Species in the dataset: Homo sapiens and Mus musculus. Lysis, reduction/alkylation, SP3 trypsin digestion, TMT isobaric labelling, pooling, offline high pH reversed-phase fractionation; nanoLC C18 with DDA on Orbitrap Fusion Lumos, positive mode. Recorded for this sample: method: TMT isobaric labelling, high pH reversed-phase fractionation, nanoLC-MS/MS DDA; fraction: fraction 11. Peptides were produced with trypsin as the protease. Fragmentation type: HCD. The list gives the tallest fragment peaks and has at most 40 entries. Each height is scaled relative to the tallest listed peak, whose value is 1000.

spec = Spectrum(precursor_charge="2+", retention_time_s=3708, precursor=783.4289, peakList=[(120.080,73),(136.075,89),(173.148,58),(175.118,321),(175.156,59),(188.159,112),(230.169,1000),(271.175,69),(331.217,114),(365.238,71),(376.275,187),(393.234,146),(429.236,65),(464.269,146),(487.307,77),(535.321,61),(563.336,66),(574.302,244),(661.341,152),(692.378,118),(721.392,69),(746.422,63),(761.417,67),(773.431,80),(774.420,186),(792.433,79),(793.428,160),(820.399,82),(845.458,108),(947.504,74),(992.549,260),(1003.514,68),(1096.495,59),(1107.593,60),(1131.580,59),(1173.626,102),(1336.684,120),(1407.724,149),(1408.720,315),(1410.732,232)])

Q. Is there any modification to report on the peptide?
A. Yes, this peptide has a TMT 6/10/11-plex tag on the N-terminus.

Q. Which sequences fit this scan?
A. (+229.16)-TQDSIAAGASFLR 0.99

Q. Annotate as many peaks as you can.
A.
| m/z | ion |
|---|---|
| 230.169 | tag ion |
| 175.118 | y1 |
| 992.549 | y10 |
| 574.302 | b3 |
| 774.420 | b5 |
| 661.341 | b4 |
| 331.217 | b1 |
| 845.458 | b6 |
| 792.433 | y8 |
| 120.080 | Imm-F |
| 721.392 | y7 |
| 271.175 | y2-NH3 |
| 746.422 | a5 |
| 1107.593 | y11 |
| 1131.580 | b10 |

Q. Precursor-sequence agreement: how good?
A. The m/z should be 783.4279 in theory, so the error is +1.3 ppm.

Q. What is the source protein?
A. Low-density lipoprotein receptor-related protein 11 (Lrp11, Q8CB67, Mus musculus), residues 93 to 105.

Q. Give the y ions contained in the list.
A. y1, y7, y8, y10 and y11.

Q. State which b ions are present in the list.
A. b1, b3, b4, b5, b6 and b10.